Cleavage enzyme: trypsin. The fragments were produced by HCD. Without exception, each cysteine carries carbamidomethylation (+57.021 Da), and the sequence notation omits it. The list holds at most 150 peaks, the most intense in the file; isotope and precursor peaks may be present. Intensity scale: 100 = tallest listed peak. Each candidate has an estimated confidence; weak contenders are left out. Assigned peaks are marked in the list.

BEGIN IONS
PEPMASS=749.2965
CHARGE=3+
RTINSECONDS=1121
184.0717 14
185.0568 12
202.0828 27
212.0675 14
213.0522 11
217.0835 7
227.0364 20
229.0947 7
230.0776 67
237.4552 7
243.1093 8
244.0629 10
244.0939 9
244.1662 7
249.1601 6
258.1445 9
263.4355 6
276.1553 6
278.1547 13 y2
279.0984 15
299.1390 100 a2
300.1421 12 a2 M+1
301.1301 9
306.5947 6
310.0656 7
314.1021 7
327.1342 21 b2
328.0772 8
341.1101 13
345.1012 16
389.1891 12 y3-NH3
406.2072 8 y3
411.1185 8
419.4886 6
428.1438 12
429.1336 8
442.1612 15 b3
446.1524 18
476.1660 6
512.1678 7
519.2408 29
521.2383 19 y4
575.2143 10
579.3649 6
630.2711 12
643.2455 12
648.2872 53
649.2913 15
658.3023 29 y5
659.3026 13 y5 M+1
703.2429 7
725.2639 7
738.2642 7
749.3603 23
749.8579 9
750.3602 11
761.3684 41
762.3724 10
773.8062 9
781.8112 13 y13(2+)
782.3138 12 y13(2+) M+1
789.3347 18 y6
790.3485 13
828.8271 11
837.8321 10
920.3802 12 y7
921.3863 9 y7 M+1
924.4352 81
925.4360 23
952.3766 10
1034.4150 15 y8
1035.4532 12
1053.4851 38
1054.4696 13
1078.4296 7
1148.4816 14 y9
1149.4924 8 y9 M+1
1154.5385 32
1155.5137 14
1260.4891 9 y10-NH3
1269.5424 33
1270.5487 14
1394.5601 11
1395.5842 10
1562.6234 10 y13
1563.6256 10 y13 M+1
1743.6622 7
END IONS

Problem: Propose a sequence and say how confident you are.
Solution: YYDNQGNNENNMMHDQMK (confidence 99%)
Further peaks fit a co-eluting peptide: NDDTEYIENEEK (2+, m/z 749.81): 230.08 [b2] | 276.16 [y2] | 446.15 [b4] | 519.24 [y4] | 648.29 [y5] | 761.37 [y6] | 924.44 [y7] | 1269.54 [y10]